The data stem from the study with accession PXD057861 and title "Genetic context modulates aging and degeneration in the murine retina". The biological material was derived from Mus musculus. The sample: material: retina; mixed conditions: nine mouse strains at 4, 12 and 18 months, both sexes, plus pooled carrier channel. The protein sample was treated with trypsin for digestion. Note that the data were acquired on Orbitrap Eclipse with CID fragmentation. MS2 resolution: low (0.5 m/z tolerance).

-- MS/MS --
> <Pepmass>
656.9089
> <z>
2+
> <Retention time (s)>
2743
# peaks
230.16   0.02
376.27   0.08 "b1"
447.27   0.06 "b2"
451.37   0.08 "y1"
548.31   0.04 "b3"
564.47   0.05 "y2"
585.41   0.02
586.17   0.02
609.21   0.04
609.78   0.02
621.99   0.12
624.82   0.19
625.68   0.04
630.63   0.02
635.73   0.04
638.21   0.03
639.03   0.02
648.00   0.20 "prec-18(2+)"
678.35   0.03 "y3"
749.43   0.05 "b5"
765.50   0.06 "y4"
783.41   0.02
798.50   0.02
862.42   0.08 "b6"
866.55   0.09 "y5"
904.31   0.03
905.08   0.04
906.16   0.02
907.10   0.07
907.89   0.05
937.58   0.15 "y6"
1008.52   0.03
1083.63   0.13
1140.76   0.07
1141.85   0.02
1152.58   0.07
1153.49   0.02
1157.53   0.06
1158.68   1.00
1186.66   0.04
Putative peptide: [TMTpro]-AATSNLK[TMTpro]
Probability: 99%
Alternatives: n/a
Mods: a TMTpro tag on the N-terminus and a TMTpro tag on K7
Formula: C45[13C]14H103N11[15N]4O17
Calculated monoisotopic mass: 1311.8007 Da
Mass error: +1.9 ppm
Matched intensity: 30%
Protein match: Serine/threonine-protein phosphatase 2A 65 kDa regulatory subunit A alpha isoform (Ppp2r1a, Q76MZ3)
Location: 461-467
Precursor neutral mass: 1311.803 Da
Residues whose order the peaks leave open: none